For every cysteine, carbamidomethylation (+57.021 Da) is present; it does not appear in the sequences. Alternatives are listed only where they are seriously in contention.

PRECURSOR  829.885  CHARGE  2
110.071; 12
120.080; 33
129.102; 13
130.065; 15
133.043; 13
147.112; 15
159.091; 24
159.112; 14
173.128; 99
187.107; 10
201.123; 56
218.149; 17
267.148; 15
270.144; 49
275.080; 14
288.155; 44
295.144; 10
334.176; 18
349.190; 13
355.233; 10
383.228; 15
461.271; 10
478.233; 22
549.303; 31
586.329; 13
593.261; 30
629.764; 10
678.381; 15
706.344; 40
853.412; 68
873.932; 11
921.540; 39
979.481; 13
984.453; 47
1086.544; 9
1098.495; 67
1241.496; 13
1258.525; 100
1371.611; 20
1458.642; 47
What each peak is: y1 = 147.112, y2 = 218.149, y3 = 349.190, y4 = 478.233, y5 = 593.261, y6 = 706.344, y7 = 853.412, y8 = 984.453, y9 = 1098.495, y10 = 1258.525, y10++ = 629.764, y11 = 1371.611, y12 = 1458.642, b2 = 201.123, b3 = 288.155, y1-H2O = 129.102, y10-NH3 = 1241.496, b3-H2O = 270.144, b4-H2O = 383.228, a2 = 173.128, int. CN = 275.080, immonium F = 120.080, immonium C(cam) = 133.043
Leading candidate: SLSLCNMFLDEMAK
Match confidence: confident, 99%
Not ruled out: none found
Mods: only the fixed ones | Molecular formula: C70H115N17O23S3 | Calculated mass: 1657.7514 Da | Intensity explained: 76% | Bonds covered: 12 of 13 | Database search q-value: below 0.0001 | Protein: Nck-associated protein 1 (NCKAP1, Q9Y2A7) | Position in protein: 595-608 | Stretches of unproven order: S1-L2

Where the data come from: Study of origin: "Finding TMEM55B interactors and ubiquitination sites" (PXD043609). The biological material was derived from Homo sapiens. Sample details: strain: U2OS; material: cells; genotype: overexpression of TMEM55B-GFP; extract: GFP immunoprecipitation, gel bands. For digestion, trypsin was used. How were the spectra acquired? On Orbitrap Fusion Lumos, using HCD.